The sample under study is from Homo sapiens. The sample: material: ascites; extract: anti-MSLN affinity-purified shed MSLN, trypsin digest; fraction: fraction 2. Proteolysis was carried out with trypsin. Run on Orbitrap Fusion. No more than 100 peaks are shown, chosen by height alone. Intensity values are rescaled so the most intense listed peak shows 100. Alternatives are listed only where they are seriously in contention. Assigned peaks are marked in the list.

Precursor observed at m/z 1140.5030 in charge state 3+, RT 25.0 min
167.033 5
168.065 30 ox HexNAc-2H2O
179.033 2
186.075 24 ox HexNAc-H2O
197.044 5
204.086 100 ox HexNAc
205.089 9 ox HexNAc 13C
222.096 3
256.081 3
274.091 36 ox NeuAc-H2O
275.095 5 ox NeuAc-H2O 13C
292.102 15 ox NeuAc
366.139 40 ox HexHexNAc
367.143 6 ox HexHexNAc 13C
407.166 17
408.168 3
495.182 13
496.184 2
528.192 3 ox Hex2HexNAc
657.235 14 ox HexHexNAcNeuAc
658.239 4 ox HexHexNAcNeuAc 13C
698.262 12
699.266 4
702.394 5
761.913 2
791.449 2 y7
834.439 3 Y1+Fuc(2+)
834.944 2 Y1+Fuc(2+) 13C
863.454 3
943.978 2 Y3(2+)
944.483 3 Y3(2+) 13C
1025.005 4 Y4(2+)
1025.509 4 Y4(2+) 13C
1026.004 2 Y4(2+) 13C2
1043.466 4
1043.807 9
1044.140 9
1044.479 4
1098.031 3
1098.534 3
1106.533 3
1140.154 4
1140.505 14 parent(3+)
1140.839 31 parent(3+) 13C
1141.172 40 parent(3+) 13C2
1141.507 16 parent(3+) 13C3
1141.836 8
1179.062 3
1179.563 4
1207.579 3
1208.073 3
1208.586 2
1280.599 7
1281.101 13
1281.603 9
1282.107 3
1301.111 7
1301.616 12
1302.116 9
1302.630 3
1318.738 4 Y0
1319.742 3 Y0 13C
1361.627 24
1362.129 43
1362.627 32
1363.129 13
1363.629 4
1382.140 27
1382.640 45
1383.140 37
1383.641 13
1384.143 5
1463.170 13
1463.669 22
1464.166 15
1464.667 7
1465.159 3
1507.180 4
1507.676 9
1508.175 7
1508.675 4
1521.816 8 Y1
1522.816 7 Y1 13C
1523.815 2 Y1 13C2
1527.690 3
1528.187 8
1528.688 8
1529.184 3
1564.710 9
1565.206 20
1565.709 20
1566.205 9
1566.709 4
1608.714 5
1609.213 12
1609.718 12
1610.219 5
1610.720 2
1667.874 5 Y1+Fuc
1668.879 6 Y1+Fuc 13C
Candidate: KWN[Glycan:HexNAc5Hex4Fuc1NeuAc1]VTSLETLK
Conf.: strong
Competing matches: none close
Modified residues: an N-glycan of composition HexNAc5Hex4Fuc1NeuAc1 on N3; Formula: C141H231N21O75; Theoretical neutral mass: 3418.4907 Da; Explained intensity: 41%; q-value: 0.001; Organism: Homo sapiens; Neutral mass: 3418.487 Da; Order taken from the database: K1-V4, T5-K11